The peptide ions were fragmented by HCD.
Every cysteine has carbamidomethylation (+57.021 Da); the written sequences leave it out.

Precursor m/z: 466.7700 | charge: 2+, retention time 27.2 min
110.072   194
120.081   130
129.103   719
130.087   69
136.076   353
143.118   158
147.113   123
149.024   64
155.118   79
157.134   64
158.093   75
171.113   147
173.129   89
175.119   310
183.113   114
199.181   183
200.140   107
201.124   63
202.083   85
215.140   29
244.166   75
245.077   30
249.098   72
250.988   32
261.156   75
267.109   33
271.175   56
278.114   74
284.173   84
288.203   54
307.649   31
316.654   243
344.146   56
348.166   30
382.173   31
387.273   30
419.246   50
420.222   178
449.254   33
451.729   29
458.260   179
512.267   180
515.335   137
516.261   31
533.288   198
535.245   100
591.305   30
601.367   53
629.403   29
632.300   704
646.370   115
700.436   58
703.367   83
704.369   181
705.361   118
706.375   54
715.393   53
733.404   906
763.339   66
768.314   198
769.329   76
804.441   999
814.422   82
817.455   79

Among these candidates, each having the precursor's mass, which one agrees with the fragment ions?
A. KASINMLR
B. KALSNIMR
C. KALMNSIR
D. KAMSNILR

A

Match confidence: 0.99
Peak labels:
y7: 804.441
y6: 733.404
y1: 175.119
y4: 533.288
precursor-NH3 2+: 458.260
y5: 646.370
b2-NH3: 183.113
b2: 200.140
y1-NH3: 158.093
y2-NH3: 271.175
y2: 288.203
y6-H2O: 715.393
y3: 419.246
y4-NH3: 516.261